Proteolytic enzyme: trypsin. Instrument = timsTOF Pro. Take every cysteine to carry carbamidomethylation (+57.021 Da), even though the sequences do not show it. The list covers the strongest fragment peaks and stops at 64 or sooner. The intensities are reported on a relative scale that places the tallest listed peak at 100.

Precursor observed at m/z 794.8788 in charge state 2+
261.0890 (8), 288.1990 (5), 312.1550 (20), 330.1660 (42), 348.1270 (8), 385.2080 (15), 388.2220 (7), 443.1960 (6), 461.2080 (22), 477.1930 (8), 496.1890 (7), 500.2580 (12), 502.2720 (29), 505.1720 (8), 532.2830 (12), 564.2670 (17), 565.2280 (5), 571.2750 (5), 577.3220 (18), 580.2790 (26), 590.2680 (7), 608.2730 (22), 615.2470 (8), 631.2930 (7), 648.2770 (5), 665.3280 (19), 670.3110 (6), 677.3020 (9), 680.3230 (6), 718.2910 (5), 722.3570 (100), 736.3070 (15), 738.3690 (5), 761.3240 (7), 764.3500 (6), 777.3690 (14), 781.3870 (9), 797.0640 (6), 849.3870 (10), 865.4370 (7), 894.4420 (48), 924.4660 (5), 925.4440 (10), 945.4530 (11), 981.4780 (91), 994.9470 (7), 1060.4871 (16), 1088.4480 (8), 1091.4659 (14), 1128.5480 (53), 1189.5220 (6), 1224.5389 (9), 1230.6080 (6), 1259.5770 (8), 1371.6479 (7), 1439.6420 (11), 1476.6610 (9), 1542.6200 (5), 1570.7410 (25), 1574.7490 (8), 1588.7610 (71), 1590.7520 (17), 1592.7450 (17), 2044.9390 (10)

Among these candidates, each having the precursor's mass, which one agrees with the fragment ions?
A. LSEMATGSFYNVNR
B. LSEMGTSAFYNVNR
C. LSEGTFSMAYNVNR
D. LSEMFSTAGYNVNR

D = LSEMFSTAGYNVNR.

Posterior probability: 0.99
Matched peaks: 502.2720: y_4; 665.3280: y_5; 722.3570: y_6; 894.4420: y_8; 981.4780: y_9; 1128.5480: y_10; 1259.5770: y_11; 330.1660: b_3; 461.2080: b_4; 608.2730: b_5; 312.1550: b_3-H2O; 443.1960: b_4-H2O; 590.2680: b_5-H2O; 677.3020: b_6-H2O; 849.3870: b_8-H2O; 580.2790: a_5; 261.0890: internal EM